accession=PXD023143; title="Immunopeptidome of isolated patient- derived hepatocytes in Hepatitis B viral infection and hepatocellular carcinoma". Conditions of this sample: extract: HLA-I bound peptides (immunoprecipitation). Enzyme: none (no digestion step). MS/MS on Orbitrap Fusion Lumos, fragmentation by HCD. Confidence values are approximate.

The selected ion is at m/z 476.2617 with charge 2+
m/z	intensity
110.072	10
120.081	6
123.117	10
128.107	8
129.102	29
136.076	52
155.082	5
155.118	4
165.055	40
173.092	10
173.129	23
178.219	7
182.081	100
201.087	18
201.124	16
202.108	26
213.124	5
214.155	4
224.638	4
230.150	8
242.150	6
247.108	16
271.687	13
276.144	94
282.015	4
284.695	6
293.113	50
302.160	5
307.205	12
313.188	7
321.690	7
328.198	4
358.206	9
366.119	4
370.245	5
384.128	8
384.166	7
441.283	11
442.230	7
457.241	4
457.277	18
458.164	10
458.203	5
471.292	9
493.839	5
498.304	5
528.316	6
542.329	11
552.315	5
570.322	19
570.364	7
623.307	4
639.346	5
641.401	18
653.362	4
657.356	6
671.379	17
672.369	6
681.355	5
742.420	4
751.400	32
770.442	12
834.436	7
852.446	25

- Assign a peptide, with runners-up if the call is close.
  VTKQIAEY
Confidence in the match: 99%

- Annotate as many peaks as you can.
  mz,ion
136.08,imm. Y
173.13,a2
182.08,y1
201.12,b2
293.11,y2-18
313.19,int. QIA
358.21,int. TKQ
370.25,int. KQI
441.28,int. KQIA
442.23,int. QIAE
457.28,b4
471.29,int. TKQI
570.36,b5
623.31,y5
641.40,b6
751.40,y6
770.44,b7
834.44,y7-18
852.45,y7